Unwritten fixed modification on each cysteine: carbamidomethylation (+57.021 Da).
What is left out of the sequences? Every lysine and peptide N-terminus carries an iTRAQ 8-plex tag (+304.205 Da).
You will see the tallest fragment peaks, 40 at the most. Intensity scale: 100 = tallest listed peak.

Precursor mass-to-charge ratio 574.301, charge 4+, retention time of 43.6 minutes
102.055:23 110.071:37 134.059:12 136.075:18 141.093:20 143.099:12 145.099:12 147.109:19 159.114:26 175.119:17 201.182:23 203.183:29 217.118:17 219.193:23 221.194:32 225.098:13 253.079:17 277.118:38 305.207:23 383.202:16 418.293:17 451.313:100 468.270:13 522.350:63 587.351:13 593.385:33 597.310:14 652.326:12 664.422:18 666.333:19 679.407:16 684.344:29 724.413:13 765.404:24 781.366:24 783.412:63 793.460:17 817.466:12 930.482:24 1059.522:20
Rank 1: MSEEIPEMHLNPMK
Conf.: good, 90%
Elemental formula: C85[13C]14H164N24[15N]2O29S3
Monoisotopic mass: 2293.1730 Da
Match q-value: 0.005
Species: Penaeus vannamei
Neutral mass: 2293.175 Da
Order taken from the database: M1-E3, I5-L10, P12-M13
Peak annotations: y1 +K at 451.313 | y3 +PM at 679.407 | y4 +N at 793.460 | b3 +MSE at 652.326 | b4 +E at 781.366 | immonium E at 102.055 | immonium H at 110.071

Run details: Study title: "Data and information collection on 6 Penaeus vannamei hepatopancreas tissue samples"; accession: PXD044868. Organism: Penaeus vannamei. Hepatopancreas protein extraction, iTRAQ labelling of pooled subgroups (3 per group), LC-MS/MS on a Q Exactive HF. The sample: material: hepatopancreas; treatment: white spot syndrome virus infection; time: 12 h post infection. Digestion was done with trypsin. These spectra were measured on Q Exactive HF.